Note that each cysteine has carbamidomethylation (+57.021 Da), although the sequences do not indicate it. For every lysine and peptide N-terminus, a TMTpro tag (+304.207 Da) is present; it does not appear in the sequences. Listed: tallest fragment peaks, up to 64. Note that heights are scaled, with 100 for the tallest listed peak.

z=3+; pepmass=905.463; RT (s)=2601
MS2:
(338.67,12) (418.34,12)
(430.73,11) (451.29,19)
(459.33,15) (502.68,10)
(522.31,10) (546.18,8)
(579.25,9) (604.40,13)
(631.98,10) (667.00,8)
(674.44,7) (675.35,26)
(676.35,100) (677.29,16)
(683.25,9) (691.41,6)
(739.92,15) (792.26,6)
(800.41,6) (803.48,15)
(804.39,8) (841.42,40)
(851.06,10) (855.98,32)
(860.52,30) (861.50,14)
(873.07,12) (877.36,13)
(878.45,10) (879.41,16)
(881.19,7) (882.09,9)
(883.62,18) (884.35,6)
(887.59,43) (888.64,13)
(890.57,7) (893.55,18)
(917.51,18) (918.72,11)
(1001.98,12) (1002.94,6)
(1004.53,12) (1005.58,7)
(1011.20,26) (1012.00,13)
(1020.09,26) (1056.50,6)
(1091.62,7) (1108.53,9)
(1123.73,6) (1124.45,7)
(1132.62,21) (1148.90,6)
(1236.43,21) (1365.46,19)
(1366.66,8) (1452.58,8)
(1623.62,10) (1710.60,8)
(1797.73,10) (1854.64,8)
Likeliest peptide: LSVSSNDTQESGNSSGPSPGAK
Probability: 99%
Mods: only the fixed ones
Theoretical neutral mass: 2713.3652 Da
Species: Homo sapiens
Observed mass: 2713.367 Da
Residues the ladder does not order: S2-V3, S5-T8, G12-N13, P17-S18
Fragment matches:
| m/z | ion |
|---|---|
| 338.67 | y4^2+ |
| 418.34 | b1 |
| 430.73 | y6^2+ |
| 451.29 | y1 |
| 459.33 | y7^2+ |
| 502.68 | y8^2+ |
| 522.31 | y2 |
| 546.18 | y9^2+ |
| 579.25 | y3 |
| 604.40 | b3 |
| 631.98 | y11^2+ |
| 675.35 | y12^2+ |
| 676.35 | y4 |
| 677.29 | y4 isotope |
| 691.41 | b4 |
| 739.92 | y13^2+ |
| 803.48 | b13-18^2+ |
| 855.98 | b14^2+ |
| 860.52 | y6 |
| 861.50 | y6 isotope |
| 890.57 | b15-18^2+ |
| 917.51 | y7 |
| 1004.53 | y8 |
| 1005.58 | y8 isotope |
| 1011.20 | b18-18^2+ |
| 1020.09 | b18^2+ |
| 1091.62 | y9 |
| 1108.53 | b8 |
| 1123.73 | b21-18^2+ |
| 1132.62 | b21^2+ |
| 1148.90 | y21^2+ |
| 1452.58 | b11 |
| 1623.62 | b13 |
| 1797.73 | b15 |

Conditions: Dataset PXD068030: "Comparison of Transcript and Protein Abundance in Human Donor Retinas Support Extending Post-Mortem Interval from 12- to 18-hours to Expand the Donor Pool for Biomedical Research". The sample material stems from Homo sapiens. The sample: material: retina (macular punch inferior to fovea); mixed in multiplex: post-mortem interval 12 h and 18 h, 7 donors; fraction: high pH fraction 23% acetonitrile. Protease used: trypsin. Mass spectrometer: Orbitrap Eclipse. Fragmentation method: CID. Fragment m/z values are accurate only to about 0.5.